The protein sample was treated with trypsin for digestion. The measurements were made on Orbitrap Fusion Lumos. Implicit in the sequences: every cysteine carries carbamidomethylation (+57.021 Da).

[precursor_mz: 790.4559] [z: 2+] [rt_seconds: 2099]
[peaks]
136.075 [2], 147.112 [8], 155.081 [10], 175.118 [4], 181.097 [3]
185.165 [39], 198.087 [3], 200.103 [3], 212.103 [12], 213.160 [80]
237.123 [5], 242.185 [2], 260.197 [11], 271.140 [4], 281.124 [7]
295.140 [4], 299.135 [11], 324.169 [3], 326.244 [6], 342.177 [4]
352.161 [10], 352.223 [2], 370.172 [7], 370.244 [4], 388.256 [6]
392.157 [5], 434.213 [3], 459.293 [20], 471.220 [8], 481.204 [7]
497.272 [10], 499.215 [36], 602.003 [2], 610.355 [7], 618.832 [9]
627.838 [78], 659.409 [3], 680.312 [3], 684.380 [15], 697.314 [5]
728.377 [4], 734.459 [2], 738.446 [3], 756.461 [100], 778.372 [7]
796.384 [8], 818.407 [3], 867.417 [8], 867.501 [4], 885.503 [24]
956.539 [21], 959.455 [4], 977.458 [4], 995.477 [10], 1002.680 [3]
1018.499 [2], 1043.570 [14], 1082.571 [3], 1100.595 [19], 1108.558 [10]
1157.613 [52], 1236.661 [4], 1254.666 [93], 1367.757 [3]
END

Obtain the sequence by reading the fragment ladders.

The precursor m/z of 790.4559 at charge 2+ translates to a neutral mass of 1578.897 Da.

y series, read from the C-terminus, beginning at water plus a proton (19.018):
y1 147.112: +128.094 = K
y2 260.197: +113.085 = L/I
y3 388.256: +128.059 = Q
y4 459.293: +71.037 = A
y6 659.409: +200.116 = a gap that fits L/I + S, or T + V (order open)
y7 756.461: +97.052 = P
y8 885.503: +129.042 = E
y9 956.539: +71.036 = A
y10 1043.570: +87.031 = S
y11 1100.595: +57.025 = G
y12 1157.613: +57.018 = G
y13 1254.666: +97.053 = P
y14 1367.757: +113.091 = L/I
MH+ minus the last y ion: 212.15 = a gap that fits L/I + V (order open)

b fragments, read from the N-terminus, starting with one proton (1.007):
b2 213.160: +212.153 = a gap that fits L/I + V (order open)
b3 326.244: +113.084 = L/I

What the steps support is {212.153}LPGGSAEP{200.116}AQLK; they leave the rest open. Read L as L or I.

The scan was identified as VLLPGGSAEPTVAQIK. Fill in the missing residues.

212.153 = VL (calculated 212.152)
200.116 = TV (calculated 200.116)
Peptide mass: 1578.898 Da (calculated).

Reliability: 0.99
Labelled peaks: 756.461 y7; 1254.666 y13; 213.160 b2; 627.838 y13²⁺; 1157.613 y12; 185.165 a2; 499.215 int(PGGSAE); 885.503 y8; 956.539 y9; 459.293 y4; 1100.595 y11; 684.380 y14²⁺; 1043.570 y10; 212.103 int(PGG); 260.197 y2; 299.135 int(PGGS); 497.272 int(PTVAQ); 155.081 int(PG); 618.832 y13-H2O²⁺; 147.112 y1; 610.355 int(PTVAQI); 370.172 int(PGGSA); 388.256 y3; 326.244 b3; 867.501 y8-H2O; 1236.661 y13-H2O; 370.244 y3-H2O; 1367.757 y14; 200.103 int(AQ); 738.446 y7-H2O; 659.409 y6; 242.185 y2-H2O